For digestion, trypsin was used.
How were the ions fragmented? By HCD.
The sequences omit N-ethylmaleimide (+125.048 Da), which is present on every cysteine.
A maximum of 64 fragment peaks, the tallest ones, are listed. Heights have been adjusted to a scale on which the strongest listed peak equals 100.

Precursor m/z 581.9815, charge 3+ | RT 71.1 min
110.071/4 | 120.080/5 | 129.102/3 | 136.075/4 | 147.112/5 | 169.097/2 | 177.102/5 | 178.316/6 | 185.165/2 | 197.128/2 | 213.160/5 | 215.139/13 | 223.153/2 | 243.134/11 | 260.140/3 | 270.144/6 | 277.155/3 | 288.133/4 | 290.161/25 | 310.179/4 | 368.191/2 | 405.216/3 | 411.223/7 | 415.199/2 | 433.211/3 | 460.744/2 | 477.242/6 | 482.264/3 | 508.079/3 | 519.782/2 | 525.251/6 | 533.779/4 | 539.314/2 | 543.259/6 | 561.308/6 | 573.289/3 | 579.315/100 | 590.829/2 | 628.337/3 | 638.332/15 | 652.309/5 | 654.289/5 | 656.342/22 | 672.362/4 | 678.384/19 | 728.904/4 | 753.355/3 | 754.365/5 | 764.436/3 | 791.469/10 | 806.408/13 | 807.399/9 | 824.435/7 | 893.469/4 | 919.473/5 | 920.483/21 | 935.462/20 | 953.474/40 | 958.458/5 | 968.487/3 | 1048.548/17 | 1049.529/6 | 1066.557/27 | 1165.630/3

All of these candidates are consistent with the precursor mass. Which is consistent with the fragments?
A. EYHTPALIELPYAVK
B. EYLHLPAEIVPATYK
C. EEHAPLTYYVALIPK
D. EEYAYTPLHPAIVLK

It's B: EYLHLPAEIVPATYK. A count of matched b and y ions gives 1 for A, 16 for B, 1 for C and 1 for D.

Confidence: 0.99
Peaks accounted for:
y5	579.315
b8	953.474
b9	1066.557
y5^2+	290.161
b5	656.342
b8-H2O	935.462
y6	678.384
b9-H2O	1048.548
b5-H2O	638.332
EI-CO internal	215.139
EI internal	243.134
y7	791.469
y3	411.223
b7	824.435
b8^2+	477.242
PAT internal	270.144
b4	543.259
b4-H2O	525.251
y5-H2O	561.308
y1	147.112
IV internal	213.160
immonium Y	136.075
b9^2+	533.779
y2	310.179
immonium H	110.071
y4	482.264
YL internal	277.155
PATY internal	433.211
y1-H2O	129.102
b10	1165.630
PA internal	169.097
b6-H2O^2+	368.191
IV-CO internal	185.165
VP internal	197.128